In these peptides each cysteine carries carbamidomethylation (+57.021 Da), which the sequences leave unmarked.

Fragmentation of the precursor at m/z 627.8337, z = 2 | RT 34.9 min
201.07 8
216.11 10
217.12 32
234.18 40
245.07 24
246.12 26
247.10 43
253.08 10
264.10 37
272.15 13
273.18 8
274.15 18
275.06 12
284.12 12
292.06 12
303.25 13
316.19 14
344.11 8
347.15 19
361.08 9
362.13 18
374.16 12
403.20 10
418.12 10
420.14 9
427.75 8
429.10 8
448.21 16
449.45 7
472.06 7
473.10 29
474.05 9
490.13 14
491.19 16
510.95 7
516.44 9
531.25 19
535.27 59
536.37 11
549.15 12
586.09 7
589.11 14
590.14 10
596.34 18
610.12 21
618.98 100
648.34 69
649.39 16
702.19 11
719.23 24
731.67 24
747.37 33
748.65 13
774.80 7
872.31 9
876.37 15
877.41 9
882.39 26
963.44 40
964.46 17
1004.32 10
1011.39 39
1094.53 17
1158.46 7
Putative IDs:
1. QYSEVISTLSK	99%
Modifications: none | Molecular formula: C55H91N13O20 | Calculated monoisotopic mass: 1253.6503 Da | Precursor mass error: +2.0 ppm | Intensity explained: 51% | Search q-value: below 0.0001 | Measured neutral mass: 1253.653 Da
Ions assigned: [(216.11, "y2-H2O"), (234.18, "y2"), (264.10, "a2"), (274.15, "b2-H2O"), (292.06, "b2"), (347.15, "y3"), (361.08, "b3-H2O"), (362.13, "b3-NH3"), (374.16, "y7(2+)"), (448.21, "y4"), (490.13, "b4-H2O"), (491.19, "b4-NH3"), (535.27, "y5"), (536.37, "y5 iso1"), (589.11, "b5-H2O"), (618.98, "parent-H2O(2+)"), (648.34, "y6"), (649.39, "y6 iso1"), (702.19, "b6-H2O"), (747.37, "y7"), (876.37, "y8"), (877.41, "y8 iso1"), (963.44, "y9"), (964.46, "y9 iso1")]

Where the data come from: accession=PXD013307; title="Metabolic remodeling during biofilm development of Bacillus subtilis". Sample origin: Bacillus subtilis subsp. subtilis NCIB 3610 = ATCC 6051 = DSM 10. Sample conditions: strain: NCIB 3610; material: pellicle biofilm cells; time: 28 h. The digesting enzyme was trypsin. Fragmentation used: HCD. Fragment tolerance: 0.5 m/z.